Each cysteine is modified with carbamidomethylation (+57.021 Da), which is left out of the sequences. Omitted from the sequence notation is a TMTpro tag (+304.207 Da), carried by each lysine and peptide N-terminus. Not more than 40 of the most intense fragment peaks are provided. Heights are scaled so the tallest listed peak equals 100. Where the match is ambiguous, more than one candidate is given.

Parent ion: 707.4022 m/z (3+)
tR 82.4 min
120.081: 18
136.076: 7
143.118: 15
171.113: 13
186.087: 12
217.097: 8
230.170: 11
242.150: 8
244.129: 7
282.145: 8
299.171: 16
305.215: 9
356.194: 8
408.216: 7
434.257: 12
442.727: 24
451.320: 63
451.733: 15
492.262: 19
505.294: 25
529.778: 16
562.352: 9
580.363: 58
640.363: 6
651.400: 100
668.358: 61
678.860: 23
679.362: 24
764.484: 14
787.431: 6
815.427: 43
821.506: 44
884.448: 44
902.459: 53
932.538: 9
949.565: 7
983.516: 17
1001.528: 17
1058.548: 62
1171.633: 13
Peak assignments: 120.08 F immonium, 136.08 Y immonium, 143.12 GL-CO internal, 171.11 GL internal, 186.09 QG internal, 242.15 LQ internal, 244.13 SVG internal, 299.17 GLQ internal, 305.22 whole tag, 356.19 GLQG internal, 434.26 b1+, 451.32 y1+, 505.29 b2+, 562.35 y2-H2O+, 580.36 y2+, 640.36 a3+, 651.40 y3+, 668.36 b3+, 764.48 y4+, 787.43 a4+, 815.43 b4+, 821.51 y5+, 884.45 b5-H2O+, 902.46 b5+, 932.54 y6-NH3+, 949.57 y6+, 983.52 b6-H2O+, 1001.53 b6+, 1058.55 b7+, 1171.63 b8+
Top candidate: EAYFSVGLQGIAEK
How sure: 99%
Next best: none
Formula: C85[13C]14H156N18[15N]4O28
Precursor mass error: +1.8 ppm
Intensity explained: 83%
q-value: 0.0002
Source protein: Presequence protease, mitochondrial (Pitrm1, Q8K411)
Residues: 386-399
Taxon: Mus musculus
Order not shown by the fragments: none

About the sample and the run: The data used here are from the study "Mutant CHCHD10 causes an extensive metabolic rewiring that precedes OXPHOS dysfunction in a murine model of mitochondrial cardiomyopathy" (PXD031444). Sample source (organism): Mus musculus. Sample conditions: material: heart. Proteins were digested with trypsin. Acquired on Orbitrap Fusion Lumos with HCD.